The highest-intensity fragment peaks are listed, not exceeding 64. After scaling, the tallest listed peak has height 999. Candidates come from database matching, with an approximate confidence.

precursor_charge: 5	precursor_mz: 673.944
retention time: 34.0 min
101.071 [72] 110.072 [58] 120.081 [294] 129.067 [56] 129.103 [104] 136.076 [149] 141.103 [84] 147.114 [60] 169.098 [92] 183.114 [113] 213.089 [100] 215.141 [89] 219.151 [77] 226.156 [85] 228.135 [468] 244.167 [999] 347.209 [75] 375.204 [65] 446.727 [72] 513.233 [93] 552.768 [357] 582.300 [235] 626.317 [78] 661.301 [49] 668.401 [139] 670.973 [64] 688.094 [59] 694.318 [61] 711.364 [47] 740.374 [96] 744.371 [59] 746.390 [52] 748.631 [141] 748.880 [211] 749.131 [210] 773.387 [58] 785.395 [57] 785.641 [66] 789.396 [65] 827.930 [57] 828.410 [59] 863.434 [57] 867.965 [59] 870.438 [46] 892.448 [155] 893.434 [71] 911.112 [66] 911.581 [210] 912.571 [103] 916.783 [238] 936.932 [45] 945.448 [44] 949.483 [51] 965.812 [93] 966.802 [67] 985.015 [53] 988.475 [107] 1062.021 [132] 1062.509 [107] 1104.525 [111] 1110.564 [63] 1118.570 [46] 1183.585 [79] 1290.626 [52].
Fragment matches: {"y_1": 147.11, "y_2": 244.17, "y_16^2": 867.97, "y_17^2": 949.48, "y_18^2": 985.02, "y_19^3": 711.36, "y_20^3": 740.37, "y_21^2": 1183.59, "y_21^3": 789.40, "b_2": 129.07, "b_3": 228.14, "b_4": 375.20, "y_1-18": 129.10, "y_2-18": 226.16, "a_2": 101.07, "a_4": 347.21, "int. PASQE": 513.23, "int. PASQEL": 626.32, "int. PTLKLD": 668.40, "immonium H": 110.07, "immonium F": 120.08, "immonium Y": 136.08}
First choice: GAVFPASQELFSYAYGKEGEDHAPTLKLDPK, good, 90%
Theoretical neutral mass: 3364.6616 Da; Matched intensity: 43%; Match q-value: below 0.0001; From protein: Hydrogenase (C3Y92_00580, A0A4P6HFE0); Residues: 58-88; Observed mass: 3364.684 Da

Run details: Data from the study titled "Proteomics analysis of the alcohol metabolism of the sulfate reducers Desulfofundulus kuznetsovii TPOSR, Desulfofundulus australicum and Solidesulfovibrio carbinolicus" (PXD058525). Experimental condition: material: cells; genotype: wild type; treatment: electron donor: methanol; dose: 20 mM; medium: sulfate basal medium with cobalt and vitamin B12; time: mid-exponential phase. Protease used: trypsin. The spectra come from Orbitrap Exploris 480, and fragmentation was by HCD.